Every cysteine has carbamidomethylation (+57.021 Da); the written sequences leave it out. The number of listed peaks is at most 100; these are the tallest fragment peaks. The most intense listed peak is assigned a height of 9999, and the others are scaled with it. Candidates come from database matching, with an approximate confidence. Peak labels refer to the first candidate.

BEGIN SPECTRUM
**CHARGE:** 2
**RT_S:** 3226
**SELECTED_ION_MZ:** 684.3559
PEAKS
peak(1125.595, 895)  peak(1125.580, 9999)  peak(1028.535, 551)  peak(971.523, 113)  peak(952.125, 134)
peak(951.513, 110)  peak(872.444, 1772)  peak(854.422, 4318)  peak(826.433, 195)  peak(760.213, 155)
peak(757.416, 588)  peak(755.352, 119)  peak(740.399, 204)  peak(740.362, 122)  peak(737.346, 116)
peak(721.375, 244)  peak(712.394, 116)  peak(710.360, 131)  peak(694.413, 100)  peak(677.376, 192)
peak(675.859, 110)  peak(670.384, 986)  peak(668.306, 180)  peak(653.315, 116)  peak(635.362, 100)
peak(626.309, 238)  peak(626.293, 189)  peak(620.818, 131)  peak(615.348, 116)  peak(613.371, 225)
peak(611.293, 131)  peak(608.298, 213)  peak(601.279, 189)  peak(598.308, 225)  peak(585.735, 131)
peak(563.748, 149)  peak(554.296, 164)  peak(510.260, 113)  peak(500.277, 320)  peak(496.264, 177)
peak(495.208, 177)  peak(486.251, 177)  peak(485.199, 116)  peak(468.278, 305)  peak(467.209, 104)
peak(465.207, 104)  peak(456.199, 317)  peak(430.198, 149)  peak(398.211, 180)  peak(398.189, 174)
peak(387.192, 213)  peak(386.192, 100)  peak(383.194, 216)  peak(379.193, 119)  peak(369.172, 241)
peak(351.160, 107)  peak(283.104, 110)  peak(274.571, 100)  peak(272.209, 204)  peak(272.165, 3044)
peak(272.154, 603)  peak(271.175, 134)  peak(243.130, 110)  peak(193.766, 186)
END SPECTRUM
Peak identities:
272.165 y2 +PR
387.192 y3 +D
500.277 y4 +L
613.371 y5 +I
670.384 y6 +G
757.416 y7 +S
872.444 y8 +D
971.523 y9 +V
486.251 y9++
1028.535 y10 +G
1125.595 y11 +P
243.130 b2 +EL
496.264 b5 +PGV
611.293 b6 +D
755.352 b8 +SG
740.399 y7-NH3
854.422 y8-H2O
554.296 y11-H2O++
379.193 b4-H2O
737.346 b8-H2O
468.278 a5
675.859 parent-NH3++
369.172 internal-PGVD
Interpretation: ELPGVDSGILDPR [0.99]
PTMs: none | Elemental formula: C59H98N16O21 | Calculated mass: 1366.7092 Da | Error: -8.8 ppm | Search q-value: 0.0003 | Observed mass: 1366.697 Da | Residues whose order the peaks leave open: E1-L2, P12-R13

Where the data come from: The digesting enzyme was trypsin.